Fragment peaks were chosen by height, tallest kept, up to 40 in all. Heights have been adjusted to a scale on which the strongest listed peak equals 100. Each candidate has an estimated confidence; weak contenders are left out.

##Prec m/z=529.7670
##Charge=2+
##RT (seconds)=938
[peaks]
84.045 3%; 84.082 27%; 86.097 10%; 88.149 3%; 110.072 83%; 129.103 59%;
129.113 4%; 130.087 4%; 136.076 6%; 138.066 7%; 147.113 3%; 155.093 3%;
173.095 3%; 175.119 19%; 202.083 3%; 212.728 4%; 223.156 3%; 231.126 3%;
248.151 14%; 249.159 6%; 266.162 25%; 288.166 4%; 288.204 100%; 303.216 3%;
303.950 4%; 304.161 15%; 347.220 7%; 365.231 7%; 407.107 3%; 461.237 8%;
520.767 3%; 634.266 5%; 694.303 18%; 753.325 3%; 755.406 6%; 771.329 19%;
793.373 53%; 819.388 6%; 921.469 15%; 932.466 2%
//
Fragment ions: 175.12 (y1 +R), 288.20 (y2 +L), 694.30 (y5 +C[Carbamidomethyl]MD), 793.37 (y6 +V), 921.47 (y7 +K), 461.24 (y7++), 266.16 (b2 +HK), 365.23 (b3 +V), 771.33 (b6 +C[Carbamidomethyl]MD), 248.15 (b2-H2O), 347.22 (b3-H2O), 753.33 (b6-H2O), 520.77 (prec-H2O++), 407.11 (internal C[Carbamidomethyl]MD), 84.08 (immonium K-NH3), 86.10 (immonium L/I), 110.07 (immonium H), 129.11 (immonium R)
Suggested sequence: HKVC[Carbamidomethyl]MDLR
Est. probability: 99%
Mods: carbamidomethylation on C4
Calculated monoisotopic mass: 1057.5161 Da
Mass error: +3.2 ppm
Share of listed intensity explained: 73%
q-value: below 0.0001
Organism: Mus musculus
Precursor neutral mass: 1057.519 Da
Order taken from the database: C4-D6

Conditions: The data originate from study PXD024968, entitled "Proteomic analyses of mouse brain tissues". Taxon: Mus musculus. Tissue proteins run briefly into an SDS-PAGE gel, single band excised, trypsin digested; label-free shotgun LC-MS/MS on a Q Exactive HF; Mascot search against mouse SwissProt. Digestion: trypsin. The fragmentation method was HCD, and the measurements were made on Q Exactive HF.